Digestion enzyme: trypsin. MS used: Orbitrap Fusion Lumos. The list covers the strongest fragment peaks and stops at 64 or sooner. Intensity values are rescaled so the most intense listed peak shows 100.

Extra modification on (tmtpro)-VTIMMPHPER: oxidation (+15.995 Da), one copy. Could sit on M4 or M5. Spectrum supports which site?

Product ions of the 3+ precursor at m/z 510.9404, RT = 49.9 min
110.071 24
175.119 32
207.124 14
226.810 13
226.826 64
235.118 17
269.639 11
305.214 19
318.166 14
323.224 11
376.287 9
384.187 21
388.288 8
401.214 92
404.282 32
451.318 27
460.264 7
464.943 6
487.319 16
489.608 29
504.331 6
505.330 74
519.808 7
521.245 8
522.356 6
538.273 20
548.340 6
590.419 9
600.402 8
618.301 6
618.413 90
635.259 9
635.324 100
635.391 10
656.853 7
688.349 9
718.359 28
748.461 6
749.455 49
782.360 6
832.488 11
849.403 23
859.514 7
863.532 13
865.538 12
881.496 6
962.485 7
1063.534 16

The answer is M5, corresponding to (tmtpro)-VTIMM(ox)PHPER. Compatible with b4 at 749.455 and y6 at 782.360: M5. Not compatible: M4.

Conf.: near certain
Fragment matches: 175.119: y1, 401.214: y3, 538.273: y4, 269.639: y4^2+, 635.324: y5, 318.166: y5^2+, 782.360: y6, 404.282: b1, 505.330: b2, 618.413: b3, 749.455: b4, 384.187: y3-NH3, 521.245: y4-NH3, 618.301: y5-NH3, 718.359: y6-CH4SO, 849.403: y7-CH4SO, 962.485: y8-CH4SO, 1063.534: y9-CH4SO, 487.319: b2-H2O, 600.402: b3-H2O, 832.488: b5-CH4SO, 376.287: a1, 590.419: a3, 489.608: prec-CH4SO^3+, 207.124: PH-CO internal, 235.118: PH internal, 110.071: Imm-H, 305.214: cleaved tag